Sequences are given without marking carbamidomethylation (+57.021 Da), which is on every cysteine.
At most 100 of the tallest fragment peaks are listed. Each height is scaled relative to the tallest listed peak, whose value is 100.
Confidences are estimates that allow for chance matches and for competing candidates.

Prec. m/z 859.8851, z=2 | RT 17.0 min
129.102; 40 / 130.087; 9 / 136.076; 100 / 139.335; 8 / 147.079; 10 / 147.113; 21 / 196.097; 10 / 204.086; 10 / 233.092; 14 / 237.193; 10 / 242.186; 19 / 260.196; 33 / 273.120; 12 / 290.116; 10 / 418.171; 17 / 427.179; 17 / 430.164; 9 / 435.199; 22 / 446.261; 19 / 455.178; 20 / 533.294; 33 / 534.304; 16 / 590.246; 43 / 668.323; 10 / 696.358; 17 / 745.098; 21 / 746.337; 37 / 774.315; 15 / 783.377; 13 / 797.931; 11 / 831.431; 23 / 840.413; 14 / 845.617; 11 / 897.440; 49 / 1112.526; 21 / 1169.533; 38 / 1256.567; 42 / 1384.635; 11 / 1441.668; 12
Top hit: GGYGGASGSQGGSYSADLK
Probability: 99%
Precursor mass error: +0.8 ppm; Protein's organism: Toxoplasma gondii; Order not fixed by the main ion series: G1-Y3, G5-A6, S9-Q10, G12-S13, A16-D17
Annotated peaks:
129.10  y1-H2O
130.09  y1-NH3
136.08  immonium Y
147.11  y1
242.19  y2-H2O
260.20  y2
273.12  internal GSQ
446.26  y4
533.29  y5
696.36  y6
840.41  y8
897.44  y9
1112.53  y11
1169.53  y12
1256.57  y13
1384.64  y15
1441.67  y16

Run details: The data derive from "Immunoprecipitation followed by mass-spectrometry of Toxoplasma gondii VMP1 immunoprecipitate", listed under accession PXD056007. Material from Toxoplasma gondii RH was analysed. Cleavage enzyme: trypsin. Acquired on Q Exactive HF with HCD.